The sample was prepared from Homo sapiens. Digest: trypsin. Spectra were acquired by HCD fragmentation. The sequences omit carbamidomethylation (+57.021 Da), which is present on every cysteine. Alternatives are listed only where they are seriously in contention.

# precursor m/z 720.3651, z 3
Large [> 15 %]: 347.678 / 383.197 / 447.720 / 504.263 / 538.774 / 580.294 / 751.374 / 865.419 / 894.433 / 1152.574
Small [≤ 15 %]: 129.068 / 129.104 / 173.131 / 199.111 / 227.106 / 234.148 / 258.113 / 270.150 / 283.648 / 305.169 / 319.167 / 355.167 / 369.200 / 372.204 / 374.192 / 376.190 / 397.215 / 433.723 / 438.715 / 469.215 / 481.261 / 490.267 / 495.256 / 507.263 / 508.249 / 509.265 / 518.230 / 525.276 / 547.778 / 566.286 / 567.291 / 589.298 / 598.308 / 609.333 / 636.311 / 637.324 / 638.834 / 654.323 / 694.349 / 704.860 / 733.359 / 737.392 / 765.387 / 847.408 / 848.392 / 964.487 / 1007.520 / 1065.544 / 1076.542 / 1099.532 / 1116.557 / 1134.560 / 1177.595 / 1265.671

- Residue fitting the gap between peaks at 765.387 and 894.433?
  The match is glutamate (E): gap 129.046, residue mass 129.043.

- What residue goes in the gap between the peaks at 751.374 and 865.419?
  The difference is 114.045, which corresponds to asparagine (N), residue mass 114.043.

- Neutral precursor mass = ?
  M = (m/z − 1.00728) × 3 = 2158.073 Da.

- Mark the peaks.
  234.148: y2
397.215: y3
199.111: y3 2+
525.276: y4
751.374: y6
376.190: y6 2+
865.419: y7
964.487: y8
1152.574: y10
733.359: y13 2+
347.678: b7 2+
765.387: b8
383.197: b8 2+
894.433: b9
447.720: b9 2+
1007.520: b10
504.263: b10 2+
547.778: b11 2+
598.308: b12 2+
704.860: b14 2+
507.263: y4-H2O
508.249: y4-NH3
636.311: y5-H2O
847.408: y7-H2O
848.392: y7-NH3
1134.560: y10-H2O
374.192: b8-H2O 2+
438.715: b9-H2O 2+
495.256: b10-H2O 2+
1076.542: b11-H2O
538.774: b11-H2O 2+
1177.595: b12-H2O
589.298: b12-H2O 2+
638.834: b13-H2O 2+

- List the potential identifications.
  [+43.0058]-TVKHGAGAEISTVNPEQYSK - near certain

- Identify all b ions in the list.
  b7, b8, b9, b10, b11, b12 and b14.

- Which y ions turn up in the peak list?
  y2, y3, y4, y6, y7, y8, y10 and y13.

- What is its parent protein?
  Phosphatidylinositol 5-phosphate 4-kinase type-2 alpha (PIP4K2A, P48426), residues 376 to 395; number of other genes with the same peptide: 1.